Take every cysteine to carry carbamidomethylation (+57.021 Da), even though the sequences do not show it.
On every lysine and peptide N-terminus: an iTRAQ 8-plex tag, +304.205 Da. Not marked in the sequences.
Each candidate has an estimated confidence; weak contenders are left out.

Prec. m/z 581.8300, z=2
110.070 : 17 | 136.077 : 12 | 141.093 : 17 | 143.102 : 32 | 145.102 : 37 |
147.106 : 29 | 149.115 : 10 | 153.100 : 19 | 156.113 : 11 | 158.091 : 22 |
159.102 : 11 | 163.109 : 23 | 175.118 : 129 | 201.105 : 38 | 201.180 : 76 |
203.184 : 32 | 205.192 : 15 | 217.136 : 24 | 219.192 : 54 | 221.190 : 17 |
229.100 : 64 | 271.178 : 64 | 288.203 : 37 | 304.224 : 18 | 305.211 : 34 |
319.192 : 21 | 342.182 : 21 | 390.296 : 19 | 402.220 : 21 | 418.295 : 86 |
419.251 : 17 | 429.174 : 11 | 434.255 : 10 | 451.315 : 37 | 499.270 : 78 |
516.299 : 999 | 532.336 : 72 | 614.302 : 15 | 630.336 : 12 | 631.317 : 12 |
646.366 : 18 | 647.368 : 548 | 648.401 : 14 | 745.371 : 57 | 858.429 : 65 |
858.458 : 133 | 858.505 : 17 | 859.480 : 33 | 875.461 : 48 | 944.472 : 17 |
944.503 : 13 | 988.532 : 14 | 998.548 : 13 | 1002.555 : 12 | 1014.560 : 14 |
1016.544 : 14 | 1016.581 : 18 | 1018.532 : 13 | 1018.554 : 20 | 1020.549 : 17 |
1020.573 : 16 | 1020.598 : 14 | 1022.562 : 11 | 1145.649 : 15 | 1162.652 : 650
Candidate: LNDPMIR (almost certain, 99%)
Mods: only the fixed ones
Theoretical neutral mass: 1161.6483 Da
Explained intensity: 77%
Backbone bonds with an ion: 6 of 6
Precursor neutral mass: 1161.645 Da
Residues the ladder does not order: none
Peak assignments: y4 = 516.299; prec = 1162.652; b3 = 647.368; y1 = 175.118; b1 = 418.295; y4-17 = 499.270; b2 = 532.336; b5-17 = 858.429; int. PM = 229.100; y2-17 = 271.178; y6 = 745.371; b5 = 875.461; int. PM-28 = 201.105; y2 = 288.203; intact tag = 305.211; y1-17 = 158.091; int. PMI = 342.182; y3-17 = 402.220; a1 = 390.296; y3 = 419.251; y5-17 = 614.302; b6 = 988.532; y5 = 631.317; b3-17 = 630.336

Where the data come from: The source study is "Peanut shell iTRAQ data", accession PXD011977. Taxonomy: Arachis hypogaea. Experimental condition: run type: fraction series; material: shell; extract: high-pH reversed-phase peptide fraction; itraq channels: mixed treatment conditions. The proteins had been digested by trypsin. Instrument for these spectra: TripleTOF 5600.